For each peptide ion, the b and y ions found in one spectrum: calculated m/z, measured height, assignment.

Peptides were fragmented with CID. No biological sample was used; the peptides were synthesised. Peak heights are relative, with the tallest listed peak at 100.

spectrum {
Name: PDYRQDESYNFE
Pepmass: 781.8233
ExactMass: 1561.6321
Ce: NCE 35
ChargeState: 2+
M/Z	int	Annotation
1415.5862	1	b11
1350.5597	4	y10
1268.5178	26	b10
1187.4963	2	y9
1154.4749	37	b9
1031.3953	2	y8
991.4116	15	b8
904.3795	35	b7
903.3367	2	y7
775.3369	5	b6
733.2969	2	y11++
708.2968	100	b11++
675.7835	6	y10++
660.3100	8	b5
659.2672	6	y5
634.7626	47	b10++
594.2518	2	y9++
577.7411	6	b9++
572.2351	5	y4
532.2514	7	b4
496.2094	3	b8++
452.6934	3	b7++
409.1718	5	y3
388.1721	1	b6++
376.1503	1	b3
295.1288	13	y2
}

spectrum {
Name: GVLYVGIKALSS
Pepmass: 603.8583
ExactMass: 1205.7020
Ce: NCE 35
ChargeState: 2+
M/Z	int	Annotation
1101.6666	6	b11
1050.6194	4	y10
1014.6346	100	b10
937.5353	22	y9
901.5505	19	b9
830.5134	12	b8
774.4720	44	y8
702.4185	36	b7
675.4036	100	y7
618.3821	19	y6
589.3344	17	b6
575.3475	32	y11++
551.3370	94	b11++
532.3130	69	b5
525.8134	11	y10++
507.8210	20	b10++
505.2980	43	y5
469.2713	9	y9++
451.2789	6	b9++
433.2445	20	b4
387.7396	2	y8++
377.2031	7	y4
306.1660	2	y3
270.1812	14	b3
193.0819	17	y2
}

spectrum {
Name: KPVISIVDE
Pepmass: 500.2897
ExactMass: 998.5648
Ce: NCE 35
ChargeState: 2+
M/Z	int	Annotation
852.5189	38	b8
774.4244	2	y7
737.4920	100	b7
675.3560	3	y6
638.4236	29	b6
562.2719	14	y5
525.3395	4	b5
475.2399	3	y4
438.3075	22	b4
426.7631	15	b8++
369.2496	3	b7++
362.1558	12	y3
325.2234	4	b3
263.0874	51	y2
226.1550	2	b2
148.0604	5	y1
}

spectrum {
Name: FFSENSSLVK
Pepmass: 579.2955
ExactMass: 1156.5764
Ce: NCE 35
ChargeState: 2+
M/Z	int	Annotation
1011.4782	6	b9
1010.5153	4	y9
912.4098	1	b8
863.4469	100	y8
776.4149	8	y7
647.3723	10	y6
533.3293	4	y5
511.2187	4	b4
446.2973	3	y4
432.2271	2	y8++
382.1761	3	b3
295.1441	24	b2
267.1683	33	y5++
246.1812	2	y2
}

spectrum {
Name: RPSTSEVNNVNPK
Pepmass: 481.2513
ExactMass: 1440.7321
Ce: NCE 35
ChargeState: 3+
M/Z	int	Annotation
871.4268	4	b8
784.4312	5	y7
757.3839	34	b7
685.3628	80	y6
658.3155	72	b6
648.3206	3	b12++
599.7942	43	b11++
594.7964	2	y11++
571.3198	34	y5
551.2804	2	y10++
542.7727	75	b10++
529.2729	11	b5
500.7565	8	y9++
493.2385	57	b9++
457.2769	51	y4
442.2408	11	b4
436.2170	53	b8++
392.7192	31	y7++
379.1956	100	b7++
358.2085	53	y3
343.1850	38	y6++
341.1932	3	b3
329.6614	16	b6++
286.1635	9	y5++
265.1401	2	b5++
254.1611	6	b2
244.1656	33	y2
229.1421	5	y4++
171.1002	1	b3++
147.1128	4	y1
}

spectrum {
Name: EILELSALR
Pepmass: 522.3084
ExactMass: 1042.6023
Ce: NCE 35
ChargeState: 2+
M/Z	int	Annotation
869.4979	3	b8
801.4828	41	y7
756.4138	2	b7
688.3988	44	y6
685.3767	6	b6
598.3447	11	b5
559.3562	94	y5
485.2606	9	b4
446.2722	100	y4
401.2451	25	y7++
359.2401	34	y3
356.2180	12	b3
344.7030	1	y6++
288.2030	19	y2
243.1339	34	b2
175.1190	8	y1
}

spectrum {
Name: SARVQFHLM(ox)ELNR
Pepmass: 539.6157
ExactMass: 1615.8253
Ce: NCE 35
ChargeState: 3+
M/Z	int	Annotation
826.4318	29	b7
791.4080	35	y6
721.8641	18	b12++
689.3729	41	b6
678.3239	47	y5
664.8427	12	b11++
651.8348	12	y10++
608.3006	18	b10++
531.2885	59	y4
470.2616	47	b8++
464.7371	12	y7++
414.2459	100	b4
402.2459	18	y3
396.2076	18	y6++
}

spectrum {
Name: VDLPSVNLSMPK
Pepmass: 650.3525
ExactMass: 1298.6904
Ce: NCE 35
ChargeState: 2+
M/Z	int	Annotation
1200.6293	2	y11
1153.5922	3	b11
1085.6023	4	y10
1056.5394	13	b10
972.5182	100	y9
925.4989	5	b9
875.4655	10	y8
838.4669	6	b8
788.4335	4	y7
725.3828	1	b7
689.3651	17	y6
611.3399	4	b6
600.8183	4	y11++
575.3221	6	y5
543.3048	85	y10++
512.2715	3	b5
486.7628	96	y9++
462.2381	11	y4
438.2364	2	y8++
425.2395	3	b4
375.2061	10	y3
328.1867	19	b3
244.1656	14	y2
215.1026	3	b2
}

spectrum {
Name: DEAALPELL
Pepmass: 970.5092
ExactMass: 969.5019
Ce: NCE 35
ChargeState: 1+
M/Z	int	Annotation
839.4146	66	b8
726.4396	14	y7
655.4025	4	y6
597.2878	2	b6
584.3654	10	y5
500.2351	12	b5
471.2813	100	y4
387.1510	2	b4
316.1139	2	b3
}

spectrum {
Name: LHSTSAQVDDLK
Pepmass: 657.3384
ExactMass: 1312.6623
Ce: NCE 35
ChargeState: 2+
M/Z	int	Annotation
1167.5641	8	b11
1063.5266	100	y10
1054.4800	30	b10
976.4946	38	y9
939.4531	8	b9
875.4469	22	y8
824.4261	5	b8
788.4149	8	y7
725.3577	5	b7
717.3777	5	y6
600.7964	43	y11++
597.2991	2	b6
589.3192	5	y5
526.2620	2	b5
490.2508	8	y4
439.2299	5	b4
375.2238	8	y3
338.1823	8	b3
260.1969	15	y2
251.1503	45	b2
}

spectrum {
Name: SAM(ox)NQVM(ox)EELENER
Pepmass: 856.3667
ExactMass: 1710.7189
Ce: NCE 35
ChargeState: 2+
M/Z	int	Annotation
1537.6145	9	b13
1408.5719	9	b12
1406.6216	29	y11
1294.5289	28	b11
1292.5787	18	y10
1165.4863	44	b10
1164.5201	67	y9
1065.4517	100	y8
1052.4023	31	b9
923.3597	9	b8
918.4163	47	y7
812.8507	8	y13++
794.3171	12	b7
789.3737	29	y6
777.3322	79	y12++
703.8145	5	y11++
660.3311	47	y5
647.2817	19	b6
646.7930	2	y10++
548.2133	26	b5
547.2471	59	y4
533.2295	1	y8++
420.1548	6	b4
418.2045	38	y3
306.1118	2	b3
304.1616	9	y2
}

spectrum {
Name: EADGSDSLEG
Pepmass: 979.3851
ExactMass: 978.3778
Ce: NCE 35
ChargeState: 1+
M/Z	int	Annotation
904.3530	100	b9
850.3425	8	y9
779.3054	10	y8
775.3104	45	b8
664.2784	5	y7
662.2264	6	b7
607.2570	3	y6
575.1943	11	b6
520.2249	2	y5
460.1674	3	b5
405.1980	2	y4
316.1139	2	b3
}